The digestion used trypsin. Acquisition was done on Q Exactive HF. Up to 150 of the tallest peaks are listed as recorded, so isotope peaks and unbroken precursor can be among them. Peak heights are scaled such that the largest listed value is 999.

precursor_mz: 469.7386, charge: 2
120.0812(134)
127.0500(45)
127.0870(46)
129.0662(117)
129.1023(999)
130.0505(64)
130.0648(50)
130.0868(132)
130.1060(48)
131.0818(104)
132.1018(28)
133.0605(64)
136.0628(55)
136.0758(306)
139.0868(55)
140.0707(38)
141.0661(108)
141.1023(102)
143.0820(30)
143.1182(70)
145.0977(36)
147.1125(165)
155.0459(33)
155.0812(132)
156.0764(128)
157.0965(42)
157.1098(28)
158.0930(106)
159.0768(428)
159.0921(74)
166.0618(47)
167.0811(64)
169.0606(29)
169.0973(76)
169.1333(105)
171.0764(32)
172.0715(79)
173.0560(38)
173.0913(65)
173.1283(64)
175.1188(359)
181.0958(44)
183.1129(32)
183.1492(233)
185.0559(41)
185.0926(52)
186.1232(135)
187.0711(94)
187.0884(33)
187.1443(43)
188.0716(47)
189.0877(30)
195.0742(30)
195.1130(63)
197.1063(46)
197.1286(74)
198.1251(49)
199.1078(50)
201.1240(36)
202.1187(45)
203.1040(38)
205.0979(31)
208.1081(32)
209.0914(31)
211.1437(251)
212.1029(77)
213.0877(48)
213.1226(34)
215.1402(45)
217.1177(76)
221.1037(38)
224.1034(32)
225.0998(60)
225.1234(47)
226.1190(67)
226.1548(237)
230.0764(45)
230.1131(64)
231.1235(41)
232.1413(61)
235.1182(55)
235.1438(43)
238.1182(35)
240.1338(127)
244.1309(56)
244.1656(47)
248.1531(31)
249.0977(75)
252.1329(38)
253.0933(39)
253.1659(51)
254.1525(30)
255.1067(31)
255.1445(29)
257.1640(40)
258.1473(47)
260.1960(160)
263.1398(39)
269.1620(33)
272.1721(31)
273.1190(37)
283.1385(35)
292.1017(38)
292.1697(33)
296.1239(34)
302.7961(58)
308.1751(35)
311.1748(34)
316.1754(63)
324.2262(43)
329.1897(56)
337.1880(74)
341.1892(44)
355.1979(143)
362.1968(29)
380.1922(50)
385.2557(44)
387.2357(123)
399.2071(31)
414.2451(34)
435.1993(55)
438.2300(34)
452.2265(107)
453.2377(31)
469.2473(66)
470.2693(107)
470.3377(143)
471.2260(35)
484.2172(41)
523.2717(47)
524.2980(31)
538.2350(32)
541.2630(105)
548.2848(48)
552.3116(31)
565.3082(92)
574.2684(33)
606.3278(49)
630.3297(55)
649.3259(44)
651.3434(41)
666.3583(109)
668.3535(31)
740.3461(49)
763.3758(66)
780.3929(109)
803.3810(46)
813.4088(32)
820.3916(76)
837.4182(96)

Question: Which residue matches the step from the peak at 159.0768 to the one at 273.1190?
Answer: A difference of 114.0422 is observed; it matches asparagine (N), residue mass 114.0429.

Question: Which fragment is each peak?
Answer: b_2 159.0768; imm(Y) 136.0758; y_6 780.3929; y_5 666.3583; b_2-H2O 141.0661; y_3 452.2265; a_2 131.0818; y_7 837.4182; y_4 565.3082; y_7-NH3 820.3916; y_6-NH3 763.3758; y_1 133.0605; y_3-NH3 435.1993; y_4-NH3 548.2848; y_5-NH3 649.3259; b_3 273.1190; y_2 296.1239; b_3-H2O 255.1067

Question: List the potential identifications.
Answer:
- TGNTIRYN (very strong)

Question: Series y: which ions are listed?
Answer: y1, y2, y3, y4, y5, y6 and y7.

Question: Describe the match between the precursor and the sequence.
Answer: The error is +1.0 ppm relative to the theoretical m/z of 469.7381.

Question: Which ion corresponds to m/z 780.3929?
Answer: m/z 780.3929 corresponds to y_6, i.e. the last 6 residues (NTIRYN), charge 1+.

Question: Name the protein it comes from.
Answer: Large ribosomal subunit protein eL39 (rpl39, A0A1Q2TTR3, Aspergillus niger), residues 31 to 38.